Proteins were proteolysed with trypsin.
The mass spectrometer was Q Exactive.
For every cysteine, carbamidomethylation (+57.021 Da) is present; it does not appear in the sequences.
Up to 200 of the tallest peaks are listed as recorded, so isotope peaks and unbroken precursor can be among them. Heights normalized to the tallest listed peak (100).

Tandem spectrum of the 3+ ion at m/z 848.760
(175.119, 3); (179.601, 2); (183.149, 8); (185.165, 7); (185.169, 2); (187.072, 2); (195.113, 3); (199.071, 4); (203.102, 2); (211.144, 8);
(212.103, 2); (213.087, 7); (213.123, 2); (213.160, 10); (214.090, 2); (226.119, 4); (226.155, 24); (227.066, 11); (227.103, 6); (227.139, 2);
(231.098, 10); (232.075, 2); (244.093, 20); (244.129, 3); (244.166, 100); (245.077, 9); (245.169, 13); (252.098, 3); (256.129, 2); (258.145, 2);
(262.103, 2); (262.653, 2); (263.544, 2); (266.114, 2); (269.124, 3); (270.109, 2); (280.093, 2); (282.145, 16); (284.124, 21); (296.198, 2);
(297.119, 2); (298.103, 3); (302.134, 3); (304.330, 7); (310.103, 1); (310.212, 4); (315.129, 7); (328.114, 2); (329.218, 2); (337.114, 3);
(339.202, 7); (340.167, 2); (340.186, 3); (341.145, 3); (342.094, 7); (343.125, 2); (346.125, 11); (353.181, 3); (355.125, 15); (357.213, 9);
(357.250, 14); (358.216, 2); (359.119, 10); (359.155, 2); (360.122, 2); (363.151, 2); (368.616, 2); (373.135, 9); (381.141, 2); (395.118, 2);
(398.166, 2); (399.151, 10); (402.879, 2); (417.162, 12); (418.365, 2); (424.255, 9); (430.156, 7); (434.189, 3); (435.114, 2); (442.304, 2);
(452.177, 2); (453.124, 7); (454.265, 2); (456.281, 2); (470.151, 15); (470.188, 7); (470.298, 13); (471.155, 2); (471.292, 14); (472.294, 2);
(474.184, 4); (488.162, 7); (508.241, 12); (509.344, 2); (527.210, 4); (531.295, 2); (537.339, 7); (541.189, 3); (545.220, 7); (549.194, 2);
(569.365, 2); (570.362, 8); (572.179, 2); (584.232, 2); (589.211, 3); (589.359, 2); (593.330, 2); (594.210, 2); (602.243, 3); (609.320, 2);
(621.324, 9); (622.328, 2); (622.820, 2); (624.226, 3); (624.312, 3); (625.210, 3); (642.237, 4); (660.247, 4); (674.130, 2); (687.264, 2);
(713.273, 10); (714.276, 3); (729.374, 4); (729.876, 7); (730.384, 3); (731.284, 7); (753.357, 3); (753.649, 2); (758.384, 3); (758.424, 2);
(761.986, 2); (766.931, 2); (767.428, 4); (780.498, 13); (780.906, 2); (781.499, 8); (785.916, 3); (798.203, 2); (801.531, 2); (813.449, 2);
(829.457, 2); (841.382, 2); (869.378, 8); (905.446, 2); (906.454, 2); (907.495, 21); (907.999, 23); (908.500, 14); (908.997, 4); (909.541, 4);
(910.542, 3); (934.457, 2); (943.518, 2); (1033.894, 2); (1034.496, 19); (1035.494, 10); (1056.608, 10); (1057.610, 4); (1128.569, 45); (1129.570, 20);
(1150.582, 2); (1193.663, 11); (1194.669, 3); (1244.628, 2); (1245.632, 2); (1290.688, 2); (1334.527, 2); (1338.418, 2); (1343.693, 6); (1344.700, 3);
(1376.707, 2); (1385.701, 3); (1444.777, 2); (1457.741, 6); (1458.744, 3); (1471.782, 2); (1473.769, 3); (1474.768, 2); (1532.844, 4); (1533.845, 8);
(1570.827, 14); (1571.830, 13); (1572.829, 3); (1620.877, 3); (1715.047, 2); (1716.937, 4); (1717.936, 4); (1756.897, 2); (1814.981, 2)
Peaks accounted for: 226.155 y2-18; 227.139 y2-17; 244.166 y2; 245.169 y2 iso1; 282.145 internal-PPS; 284.124 b3-18; 302.134 b3; 310.212 internal-PIV; 315.129 internal-QDA; 328.114 internal-TED-18; 340.186 internal-PEI; 346.125 internal-TED; 353.181 internal-APPS; 355.125 internal-EDQ-18; 357.250 y3; 359.119 internal-DQD; 360.122 internal-DQD iso1; 373.135 internal-EDQ; 399.151 b4-18; 417.162 b4; 424.255 internal-PIVN; 430.156 internal-DQDA; 454.265 y4-17; 471.292 y4; 472.294 y4 iso1; 474.184 internal-TEDQ; 488.162 internal-EDQD; 508.241 internal-PPSPE; 527.210 b5-18; 537.339 internal-PIVNL; 545.220 b5; 570.362 y5; 621.324 internal-PPSPEI; 622.328 internal-PPSPEI iso1; 624.312 internal-PEIHF; 642.237 b6-18; 660.247 b6; 713.273 b7-18; 714.276 b7-18 iso1; 731.284 b7; 753.357 internal-PEIHFE; 766.931 y13^2+; 767.428 y13^2+ iso1; 780.498 y7; 781.499 y7 iso1; 907.495 y16^2+; 907.999 y16^2+ iso1; 908.500 y16^2+ iso2; 908.997 y16^2+ iso3; 909.541 y8; 910.542 y8 iso1; 1056.608 y9; 1057.610 y9 iso1; 1193.663 y10; 1194.669 y10 iso1; 1532.844 y13; 1716.937 y15; 1717.936 y15 iso1
Putative peptide: ATEDQDAPPSPEIHFEPIVNLPK [0.99]
Mods: none; Calculated monoisotopic mass: 2543.2544 Da; Bonds covered: 15 of 22; Measured neutral mass: 2543.258 Da; Residues the ladder does not order: A1-E3, P9-S10, P11-I13, P17-I18, P22-K23